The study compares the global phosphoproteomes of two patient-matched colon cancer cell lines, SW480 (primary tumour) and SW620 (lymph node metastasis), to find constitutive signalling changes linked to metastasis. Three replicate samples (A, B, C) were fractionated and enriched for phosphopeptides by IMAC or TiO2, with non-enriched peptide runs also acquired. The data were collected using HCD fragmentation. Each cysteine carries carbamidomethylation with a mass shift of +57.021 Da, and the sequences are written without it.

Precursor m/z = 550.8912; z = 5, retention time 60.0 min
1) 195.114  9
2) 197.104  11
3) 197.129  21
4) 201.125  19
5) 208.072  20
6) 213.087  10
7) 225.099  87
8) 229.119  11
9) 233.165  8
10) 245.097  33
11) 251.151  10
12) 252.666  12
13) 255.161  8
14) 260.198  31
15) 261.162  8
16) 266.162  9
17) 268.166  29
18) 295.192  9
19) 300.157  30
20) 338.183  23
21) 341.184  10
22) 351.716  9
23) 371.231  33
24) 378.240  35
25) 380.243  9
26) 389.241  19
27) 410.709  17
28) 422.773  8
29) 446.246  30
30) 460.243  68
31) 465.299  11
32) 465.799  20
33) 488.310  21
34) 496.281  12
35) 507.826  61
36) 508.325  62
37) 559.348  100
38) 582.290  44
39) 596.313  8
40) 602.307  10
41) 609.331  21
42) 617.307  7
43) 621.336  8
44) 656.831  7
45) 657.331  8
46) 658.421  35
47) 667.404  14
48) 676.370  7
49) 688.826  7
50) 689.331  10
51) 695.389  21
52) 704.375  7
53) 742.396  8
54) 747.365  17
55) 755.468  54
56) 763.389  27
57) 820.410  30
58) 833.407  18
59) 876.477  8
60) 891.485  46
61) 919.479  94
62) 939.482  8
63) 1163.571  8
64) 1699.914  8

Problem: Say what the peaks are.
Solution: 260.198 y2, 389.241 y3, 488.310 y4, 559.348 y5, 658.421 y6, 755.468 y7, 378.240 y7^2, 225.099 b2, 338.183 b3, 763.389 b7, 820.410 b8, 410.709 b8^2, 919.479 b9, 460.243 b9^2, 1163.571 b11, 582.290 b11^2, 371.231 y3-18, 197.104 a2, 891.485 a9, 197.129 internal VP, 201.125 internal SL, 213.087 internal PD, 229.119 internal VE, 245.097 internal PM(+15.99), 251.151 internal HL, 268.166 internal PVA, 300.157 internal AVE, 341.184 internal PDK, 496.281 internal PVAVE

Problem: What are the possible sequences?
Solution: SHLGRPDGVPM(+15.99)PDKYSLEPVAVELK, probability 99%

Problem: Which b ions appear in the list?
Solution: b2, b3, b7, b8, b9 and b11.

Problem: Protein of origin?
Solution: Phosphoglycerate kinase 1 (PGK1, P00558), residues 62 to 86.

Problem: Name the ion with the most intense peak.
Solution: The ion at m/z 559.348 is y5, corresponding to the last 5 residues (AVELK), charge 1+.

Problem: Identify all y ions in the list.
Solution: y2, y3, y4, y5, y6 and y7.